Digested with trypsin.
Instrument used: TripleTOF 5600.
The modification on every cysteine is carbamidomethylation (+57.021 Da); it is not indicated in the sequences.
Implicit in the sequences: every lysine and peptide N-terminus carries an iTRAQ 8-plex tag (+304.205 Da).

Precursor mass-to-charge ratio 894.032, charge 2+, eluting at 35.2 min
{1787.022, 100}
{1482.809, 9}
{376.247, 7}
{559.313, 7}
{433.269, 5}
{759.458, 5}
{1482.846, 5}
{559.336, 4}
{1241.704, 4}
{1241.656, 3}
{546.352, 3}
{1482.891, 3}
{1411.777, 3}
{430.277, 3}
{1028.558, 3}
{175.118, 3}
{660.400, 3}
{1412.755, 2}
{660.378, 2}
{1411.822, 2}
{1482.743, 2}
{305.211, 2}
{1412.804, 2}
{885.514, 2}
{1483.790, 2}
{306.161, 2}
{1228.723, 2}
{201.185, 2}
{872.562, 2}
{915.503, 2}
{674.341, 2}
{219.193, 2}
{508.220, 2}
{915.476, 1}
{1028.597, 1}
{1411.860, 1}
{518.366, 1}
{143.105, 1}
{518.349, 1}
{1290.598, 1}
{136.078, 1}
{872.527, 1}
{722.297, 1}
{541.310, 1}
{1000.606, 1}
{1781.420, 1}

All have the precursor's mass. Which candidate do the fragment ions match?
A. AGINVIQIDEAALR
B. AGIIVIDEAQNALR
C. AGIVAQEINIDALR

Best fit: A
For the b and y ions, the match counts are 16 for A, 6 for B and 6 for C.

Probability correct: 99%
What each peak is:
  175.118 y1+
  430.277 y4+
  559.313 y5+
  674.341 y6+
  915.503 y8+
  1028.558 y9+
  1241.704 y11+
  1411.777 y13+
  376.247 b1+
  433.269 b2+
  546.352 b3+
  660.400 b4+
  759.458 b5+
  872.562 b6+
  1000.606 b7+
  1228.723 b9+
  541.310 y5-H2O+
  1482.809 b12-NH3+
  518.366 a3+
  885.514 prec-NH3++
  1787.022 prec+
  305.211 tag ion